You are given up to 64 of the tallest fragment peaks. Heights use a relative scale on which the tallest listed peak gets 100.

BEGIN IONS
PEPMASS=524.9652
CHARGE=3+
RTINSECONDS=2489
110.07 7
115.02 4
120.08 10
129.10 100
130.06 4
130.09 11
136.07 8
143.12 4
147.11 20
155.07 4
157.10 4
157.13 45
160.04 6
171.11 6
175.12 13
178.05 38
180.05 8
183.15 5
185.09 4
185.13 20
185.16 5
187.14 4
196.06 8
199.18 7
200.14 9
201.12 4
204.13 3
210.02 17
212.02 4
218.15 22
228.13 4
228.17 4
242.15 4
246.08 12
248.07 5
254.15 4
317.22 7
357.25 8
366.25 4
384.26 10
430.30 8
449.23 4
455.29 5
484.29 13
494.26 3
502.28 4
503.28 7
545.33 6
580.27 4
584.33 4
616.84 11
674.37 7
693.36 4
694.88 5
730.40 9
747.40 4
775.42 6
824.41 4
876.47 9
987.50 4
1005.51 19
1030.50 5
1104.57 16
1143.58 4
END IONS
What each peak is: y(1)-H2O (129.10) | y(1)-NH3 (130.09) | y(1) (147.11) | a(2) (157.13) | b(2) (185.13) | y(2)-H2O (200.14) | y(2)-NH3 (201.12) | y(2) (218.15) | internal AGV (228.13) | b(3) (242.15) | y(3) (317.22) | internal GVKV (384.26) | y(4) (430.30) | y(5) (545.33) | y(11)++ (616.84) | y(6) (674.37) | y(13)++ (694.88) | y(14)++ (730.40) | y(7) (775.42) | y(8) (876.47) | y(9)-H2O (987.50) | y(9) (1005.51) | y(10) (1104.57) | b(11) (1143.58)
Top hit: LAGVKVETTEDLVAK
Estimated probability: 99%
Close rivals: none in contention
Calculated monoisotopic mass: 1571.8770 Da | Matched intensity: 57% | Bond coverage: 14 of 14 | Species: Rattus norvegicus

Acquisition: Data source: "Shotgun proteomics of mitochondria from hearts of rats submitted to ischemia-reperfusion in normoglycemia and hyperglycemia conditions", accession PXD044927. Origin (species): Rattus norvegicus. Sample details: material: cardiac mitochondria; treatment: ex vivo ischemia-reperfusion; medium: hyperglycemic Krebs-Henseleit buffer. The proteins underwent trypsin digestion. Measured on Q Exactive HF.